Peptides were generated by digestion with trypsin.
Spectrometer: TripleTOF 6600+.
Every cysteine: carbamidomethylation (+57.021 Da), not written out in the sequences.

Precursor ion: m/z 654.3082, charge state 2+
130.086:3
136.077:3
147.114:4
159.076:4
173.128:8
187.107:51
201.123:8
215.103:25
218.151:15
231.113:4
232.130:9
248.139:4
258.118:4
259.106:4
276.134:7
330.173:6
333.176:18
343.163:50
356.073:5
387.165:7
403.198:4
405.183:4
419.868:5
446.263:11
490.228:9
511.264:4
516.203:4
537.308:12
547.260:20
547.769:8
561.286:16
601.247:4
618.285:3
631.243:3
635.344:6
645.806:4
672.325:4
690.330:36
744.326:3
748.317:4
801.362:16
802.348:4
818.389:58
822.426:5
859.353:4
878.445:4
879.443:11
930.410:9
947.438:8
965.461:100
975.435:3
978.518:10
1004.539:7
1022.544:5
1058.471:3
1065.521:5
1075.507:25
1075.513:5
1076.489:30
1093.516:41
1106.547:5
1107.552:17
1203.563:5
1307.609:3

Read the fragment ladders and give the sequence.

Neutral mass 1306.602 Da (precursor m/z 654.3082, 2+).

Take water plus a proton (19.018) as the start and read the y series from the C-terminus:
y1 147.114: +128.096 = K
y2 218.151: +71.037 = A
y3 333.176: +115.025 = D
y4 446.263: +113.087 = L/I
y5 561.286: +115.023 = D
y6 690.330: +129.044 = E
y7 818.389: +128.059 = Q
y8 965.461: +147.072 = F
y9 1093.516: +128.055 = Q
From: last y ion; to: whole peptide (MH+); difference: 214.09 = a mass that would fit D + V

The b series goes from the N-terminus, and its starting value is a proton (1.007):
b2 215.103: +214.096 = a mass that would fit D + V
b3 343.163: +128.060 = Q
b4 490.228: +147.065 = F
b5 618.285: +128.057 = Q
b? 975.435: +357.150 = a gap, left open
The whole peptide (MH+ - H2O) lies 314.16 above the last b ion, matching a mass that would fit K + W

Combined: [214.096 Da]QFQEDLDAK. These steps give only the mass of each gap. L = Leu or Ile.

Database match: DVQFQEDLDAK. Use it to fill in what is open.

- DV: calculated 214.095, observed 214.096
Total: 1306.604 Da calculated, 1306.602 Da from the precursor.

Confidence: high, 99%
Fragment annotation: 130.086 y1-NH3, 147.114 y1, 187.107 a2, 201.123 y2-NH3, 215.103 b2, 218.151 y2, 248.139 int QF-CO, 276.134 int QF, 333.176 y3, 343.163 b3, 446.263 y4, 490.228 b4, 547.260 y9²⁺, 561.286 y5, 618.285 b5, 645.806 precursor-NH3²⁺, 672.325 y6-H2O, 690.330 y6, 801.362 y7-NH3, 818.389 y7, 947.438 y8-H2O, 965.461 y8, 975.435 b8, 1075.507 y9-H2O, 1076.489 y9-NH3, 1093.516 y9, 1307.609 precursor